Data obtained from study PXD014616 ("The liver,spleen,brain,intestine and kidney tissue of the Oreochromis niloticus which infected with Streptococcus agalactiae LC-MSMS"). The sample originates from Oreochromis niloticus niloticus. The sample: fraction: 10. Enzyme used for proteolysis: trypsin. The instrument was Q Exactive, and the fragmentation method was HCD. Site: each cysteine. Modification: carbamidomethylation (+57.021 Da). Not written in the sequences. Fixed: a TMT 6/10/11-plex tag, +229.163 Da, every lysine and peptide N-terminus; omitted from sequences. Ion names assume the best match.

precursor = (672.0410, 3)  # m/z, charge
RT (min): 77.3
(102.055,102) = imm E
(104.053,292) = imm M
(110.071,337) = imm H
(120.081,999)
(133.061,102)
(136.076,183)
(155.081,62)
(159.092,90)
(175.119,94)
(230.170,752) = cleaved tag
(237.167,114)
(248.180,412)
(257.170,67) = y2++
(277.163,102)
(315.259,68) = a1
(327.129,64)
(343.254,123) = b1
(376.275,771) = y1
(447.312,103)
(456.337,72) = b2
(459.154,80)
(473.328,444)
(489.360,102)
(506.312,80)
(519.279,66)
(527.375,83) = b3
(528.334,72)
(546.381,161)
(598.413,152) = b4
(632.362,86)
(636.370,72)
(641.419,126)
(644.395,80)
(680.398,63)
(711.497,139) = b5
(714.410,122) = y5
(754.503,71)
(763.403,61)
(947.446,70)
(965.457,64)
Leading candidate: LLAALMDDEVGSGHK
Probability: 99%
Runners-up: none
Modified residues: only the fixed ones | Molecular formula: C82[13C]8H150N20[15N]2O27S | Precursor error: +2.0 ppm | Backbone bonds with an ion: 8 of 14 | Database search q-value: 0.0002 | Protein match: Talin 2 (TLN2, A0A669DFJ1) | Organism: Oreochromis niloticus | Residues whose order the peaks leave open: M6-V10, G11-G13